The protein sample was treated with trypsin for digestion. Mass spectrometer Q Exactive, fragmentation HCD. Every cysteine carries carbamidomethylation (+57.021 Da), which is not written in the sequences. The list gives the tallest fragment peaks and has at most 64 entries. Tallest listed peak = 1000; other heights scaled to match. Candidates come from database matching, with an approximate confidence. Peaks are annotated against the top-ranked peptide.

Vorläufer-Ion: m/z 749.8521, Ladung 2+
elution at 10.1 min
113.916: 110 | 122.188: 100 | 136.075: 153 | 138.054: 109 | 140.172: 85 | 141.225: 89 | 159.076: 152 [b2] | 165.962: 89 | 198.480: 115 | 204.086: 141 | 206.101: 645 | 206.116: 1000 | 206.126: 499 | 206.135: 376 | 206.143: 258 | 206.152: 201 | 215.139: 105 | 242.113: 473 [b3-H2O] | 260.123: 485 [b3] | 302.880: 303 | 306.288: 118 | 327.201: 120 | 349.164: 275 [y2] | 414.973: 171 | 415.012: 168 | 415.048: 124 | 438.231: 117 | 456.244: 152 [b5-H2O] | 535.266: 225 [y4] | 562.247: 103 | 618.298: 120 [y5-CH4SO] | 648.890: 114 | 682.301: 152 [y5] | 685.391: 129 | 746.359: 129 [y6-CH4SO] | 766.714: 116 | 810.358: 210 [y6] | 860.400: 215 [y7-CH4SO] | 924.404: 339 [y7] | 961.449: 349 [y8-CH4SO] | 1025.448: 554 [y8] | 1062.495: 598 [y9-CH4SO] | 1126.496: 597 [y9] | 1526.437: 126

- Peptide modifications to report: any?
  Yes, oxidation on M9 and methylation on R13.

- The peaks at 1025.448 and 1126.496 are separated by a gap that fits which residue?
  The gap comes to 101.048. The residue that fits is threonine (T), residue mass 101.048.

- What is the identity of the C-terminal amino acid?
  Arginine (R)

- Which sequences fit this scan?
  TGTLTTNQM[Oxidation]SVCR[Methyl]
Confidence in the match: 90%

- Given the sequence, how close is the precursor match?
  Theory gives m/z 749.8531; the error is then -1.3 ppm.

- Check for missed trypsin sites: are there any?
  Missed cleavages: none.

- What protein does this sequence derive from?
  Sarcoplasmic/endoplasmic reticulum calcium ATPase 2 (Atp2a2, O55143), residues 353 to 365 (shared; other genes: 1).

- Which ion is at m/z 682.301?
  The peak at m/z 682.301 is y5: the last 5 residues (MSVCR), charge 1+.